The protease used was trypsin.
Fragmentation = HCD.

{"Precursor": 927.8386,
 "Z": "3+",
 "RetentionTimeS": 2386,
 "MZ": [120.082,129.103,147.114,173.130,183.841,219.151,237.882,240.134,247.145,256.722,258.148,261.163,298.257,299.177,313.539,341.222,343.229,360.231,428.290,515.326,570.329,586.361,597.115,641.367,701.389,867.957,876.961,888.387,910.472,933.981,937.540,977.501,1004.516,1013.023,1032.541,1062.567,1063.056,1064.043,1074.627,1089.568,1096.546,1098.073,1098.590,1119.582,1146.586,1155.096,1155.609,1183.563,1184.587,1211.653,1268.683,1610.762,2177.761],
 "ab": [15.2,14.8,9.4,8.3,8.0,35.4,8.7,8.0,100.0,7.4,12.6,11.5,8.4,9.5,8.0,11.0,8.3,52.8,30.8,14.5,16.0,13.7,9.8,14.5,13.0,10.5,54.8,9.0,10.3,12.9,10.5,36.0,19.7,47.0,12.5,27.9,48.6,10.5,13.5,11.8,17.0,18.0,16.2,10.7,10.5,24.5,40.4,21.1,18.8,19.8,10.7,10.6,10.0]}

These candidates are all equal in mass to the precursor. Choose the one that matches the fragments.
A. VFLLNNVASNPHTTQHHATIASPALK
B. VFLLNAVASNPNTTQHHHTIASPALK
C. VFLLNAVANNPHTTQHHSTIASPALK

It is B, VFLLNAVASNPNTTQHHHTIASPALK. b and y ions with a match: 11 for A, 16 for B and 13 for C.

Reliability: 99%
Peak identities:
120.082,F immonium
129.103,y1-H2O
147.114,y1
219.151,a2
240.134,internal-VAS-H2O
247.145,b2
258.148,internal-VAS
261.163,internal-FL
341.222,y7-H2O++
360.231,b3
428.290,y4
515.326,y5
570.329,b5-NH3
586.361,y6
641.367,b6-NH3
867.957,y16-H2O++
876.961,y16++
933.981,y17++
937.540,y9
977.501,y18++
1004.516,y19-NH3++
1013.023,y19++
1062.567,y20++
1074.627,y10
1089.568,b20-H2O++
1098.073,y21++
1098.590,b20++
1146.586,y22-NH3++
1155.096,y22++
1211.653,y11